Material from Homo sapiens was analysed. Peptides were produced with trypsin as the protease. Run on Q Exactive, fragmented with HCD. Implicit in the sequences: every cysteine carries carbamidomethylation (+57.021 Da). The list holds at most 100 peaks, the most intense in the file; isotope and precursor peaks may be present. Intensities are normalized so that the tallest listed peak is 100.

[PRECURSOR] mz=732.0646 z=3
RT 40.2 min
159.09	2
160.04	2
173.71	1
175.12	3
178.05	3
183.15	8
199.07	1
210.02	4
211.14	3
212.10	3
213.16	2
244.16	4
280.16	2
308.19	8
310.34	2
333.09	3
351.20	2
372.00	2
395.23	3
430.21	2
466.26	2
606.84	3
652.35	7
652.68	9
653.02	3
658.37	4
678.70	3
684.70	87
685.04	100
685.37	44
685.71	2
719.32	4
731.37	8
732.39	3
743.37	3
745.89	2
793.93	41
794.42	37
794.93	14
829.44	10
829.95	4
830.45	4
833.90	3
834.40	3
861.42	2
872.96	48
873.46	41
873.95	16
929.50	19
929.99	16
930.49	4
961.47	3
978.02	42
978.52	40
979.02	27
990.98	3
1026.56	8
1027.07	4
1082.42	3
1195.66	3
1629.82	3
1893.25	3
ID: AAPPLSAPNYPTISRPLICR (90%)
Calculated monoisotopic mass: 2193.1728 Da
Share of listed intensity explained: 89%
From protein: Fibulin-5 (FBLN5, Q9UBX5)
Protein positions: 95-114
Protein's organism: Homo sapiens
Precursor neutral mass: 2193.172 Da
Peptide ends: one end was not made by the enzyme
Stretches of unproven order: P8-Y10, P11-R15, P16-C19
Assignments: 175.12 [y1], 183.15 [internal PL-CO], 211.14 [internal PL], 212.10 [internal PN], 308.19 [internal PPL], 395.23 [internal PPLS], 466.26 [internal PPLSA], 606.84 [y10++], 652.35 [y17+++], 652.68 [y17+++ M+1], 653.02 [y17+++ M+2], 658.37 [y5], 684.70 [y18+++], 685.04 [y18+++ M+1], 685.37 [y18+++ M+2], 685.71 [y18+++ M+3], 793.93 [y13++], 794.42 [y13++ M+1], 794.93 [y13++ M+2], 829.44 [y14++], 829.95 [y14++ M+1], 830.45 [y14++ M+2], 872.96 [y15++], 873.46 [y15++ M+1], 873.95 [y15++ M+2], 929.50 [y16++], 929.99 [y16++ M+1], 930.49 [y16++ M+2], 978.02 [y17++], 978.52 [y17++ M+1], 979.02 [y17++ M+2], 1026.56 [y18++], 1027.07 [y18++ M+1], 1195.66 [y10-NH3]